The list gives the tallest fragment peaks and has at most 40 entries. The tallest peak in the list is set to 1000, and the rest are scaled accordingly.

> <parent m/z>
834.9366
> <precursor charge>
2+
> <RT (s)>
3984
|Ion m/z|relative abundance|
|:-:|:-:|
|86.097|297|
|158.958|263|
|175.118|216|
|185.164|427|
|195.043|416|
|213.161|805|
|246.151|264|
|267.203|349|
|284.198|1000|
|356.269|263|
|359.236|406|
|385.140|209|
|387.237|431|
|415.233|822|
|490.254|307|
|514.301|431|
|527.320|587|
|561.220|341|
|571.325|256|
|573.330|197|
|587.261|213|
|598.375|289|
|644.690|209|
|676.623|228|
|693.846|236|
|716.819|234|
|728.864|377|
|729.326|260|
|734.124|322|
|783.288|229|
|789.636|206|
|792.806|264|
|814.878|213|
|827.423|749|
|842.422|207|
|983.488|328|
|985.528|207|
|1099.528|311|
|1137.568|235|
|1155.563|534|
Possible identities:
1) LVAMVGDGVNDAPALAR | 0.99
Calculated monoisotopic mass: 1667.8665 Da
Mass error: -4.7 ppm
Bonds covered: 11 of 16
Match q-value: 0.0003
Stretches of unproven order: L1-V2, D7-V9, N10-D11, P13-A14
Identified fragments:
175.118 y1
246.151 y2
359.236 y3
527.320 y5
598.375 y6
827.423 y8
1155.563 y12
728.864 y15^2
213.161 b2
284.198 b3
415.233 b4
514.301 b5
571.325 b6
842.422 b9
1137.568 y12-H2O
185.164 a2
387.237 a4
86.097 immonium L/I

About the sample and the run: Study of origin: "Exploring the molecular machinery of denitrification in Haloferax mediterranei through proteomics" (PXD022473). The sample derives from Haloferax mediterranei ATCC 33500. Experimental condition: strain: R-4 (ATCC 33500); material: membrane fraction (detergent micelles); genotype: wild type; treatment: anaerobic with 50 mM nitrate (denitrifying); time: 6 days anaerobic incubation; medium: 20% salt water with 0.5% yeast extract; extract: Triton X-100 solubilised membrane proteins; method: reversed-phase peptide LC, positive ESI QTOF, Auto MS/MS. The proteins underwent trypsin digestion. How were the ions fragmented? By CID.